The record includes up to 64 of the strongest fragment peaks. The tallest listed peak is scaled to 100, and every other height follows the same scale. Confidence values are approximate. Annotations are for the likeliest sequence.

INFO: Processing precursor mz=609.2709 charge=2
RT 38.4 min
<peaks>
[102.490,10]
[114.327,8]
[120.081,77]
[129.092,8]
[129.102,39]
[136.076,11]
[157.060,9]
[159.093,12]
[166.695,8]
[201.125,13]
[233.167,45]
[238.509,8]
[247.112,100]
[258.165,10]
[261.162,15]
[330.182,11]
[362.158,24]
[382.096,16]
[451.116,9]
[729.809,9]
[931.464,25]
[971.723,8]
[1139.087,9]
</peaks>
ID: unassigned
Neutral mass: 1216.527 Da

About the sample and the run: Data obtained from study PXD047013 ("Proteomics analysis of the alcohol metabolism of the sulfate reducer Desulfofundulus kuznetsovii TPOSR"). Derived from Desulfofundulus sp. TPOSR. Conditions of this sample: strain: TPOSR (DSM 110707); genome: GCF_011393055.1; material: cells; treatment: methanol (20 mM) as electron donor; time: mid-exponential phase. The digest was prepared with trypsin. Which instrument and fragmentation? Orbitrap Exploris 480 and HCD.